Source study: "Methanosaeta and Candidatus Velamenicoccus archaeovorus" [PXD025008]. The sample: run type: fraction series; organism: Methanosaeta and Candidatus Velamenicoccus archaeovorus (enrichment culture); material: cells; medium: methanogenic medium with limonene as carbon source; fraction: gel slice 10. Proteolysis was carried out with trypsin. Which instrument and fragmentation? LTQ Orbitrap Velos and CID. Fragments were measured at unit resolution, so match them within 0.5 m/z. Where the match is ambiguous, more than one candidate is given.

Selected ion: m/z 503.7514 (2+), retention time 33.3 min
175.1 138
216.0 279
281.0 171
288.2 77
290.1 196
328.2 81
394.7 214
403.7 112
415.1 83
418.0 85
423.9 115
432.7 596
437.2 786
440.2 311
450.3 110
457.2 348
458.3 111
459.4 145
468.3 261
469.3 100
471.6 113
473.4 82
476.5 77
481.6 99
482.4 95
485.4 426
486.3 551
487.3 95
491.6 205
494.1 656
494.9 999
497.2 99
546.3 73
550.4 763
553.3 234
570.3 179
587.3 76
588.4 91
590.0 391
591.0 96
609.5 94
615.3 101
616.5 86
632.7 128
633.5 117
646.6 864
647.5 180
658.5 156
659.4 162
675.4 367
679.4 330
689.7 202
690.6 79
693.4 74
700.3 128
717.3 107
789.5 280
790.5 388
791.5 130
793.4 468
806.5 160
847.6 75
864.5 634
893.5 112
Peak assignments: [(175.1, "y1"), (290.1, "y2"), (328.2, "b4"), (432.7, "y7++"), (437.2, "y3"), (440.2, "b5-NH3"), (457.2, "b5"), (458.3, "b5 iso1"), (468.3, "y8++"), (494.9, "precursor-H2O++"), (550.4, "y4"), (553.3, "b6-NH3"), (570.3, "b6"), (679.4, "y5"), (700.3, "b7-NH3"), (717.3, "b7"), (793.4, "y6"), (847.6, "y7-NH3"), (864.5, "y7")]
ID: AAANELFDR
Chance of being right: 99%
Molecular formula: C43H67N13O15
Theoretical neutral mass: 1005.4880 Da
Mass error: +0.3 ppm
Matched intensity: 45%
Bonds covered: 8 of 8
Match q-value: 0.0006
Measured neutral mass: 1005.488 Da